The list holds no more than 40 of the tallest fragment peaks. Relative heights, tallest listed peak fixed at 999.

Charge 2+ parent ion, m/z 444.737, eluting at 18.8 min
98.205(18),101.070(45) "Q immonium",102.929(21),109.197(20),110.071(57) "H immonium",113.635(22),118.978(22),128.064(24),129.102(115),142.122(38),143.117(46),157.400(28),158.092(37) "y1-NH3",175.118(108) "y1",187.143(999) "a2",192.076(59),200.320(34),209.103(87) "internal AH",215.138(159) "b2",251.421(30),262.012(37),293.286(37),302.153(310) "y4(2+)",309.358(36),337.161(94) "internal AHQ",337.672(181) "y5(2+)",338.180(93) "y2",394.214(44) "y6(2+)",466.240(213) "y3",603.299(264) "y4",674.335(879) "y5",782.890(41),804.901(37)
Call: TIAHQYR
Chance of being right: 99%
Modifications: none
Backbone bonds with an ion: 6 of 6
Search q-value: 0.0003
Source protein: DNA ligase (ligA, A5FE87)
Precursor neutral mass: 887.459 Da

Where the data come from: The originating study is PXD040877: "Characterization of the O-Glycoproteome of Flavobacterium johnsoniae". Source species: Flavobacterium johnsoniae UW101. The sample: strain: UW101; extract: SDS-PAGE gel bands, trypsin digest. enzyme=trypsin. These spectra were measured on Orbitrap Fusion Lumos.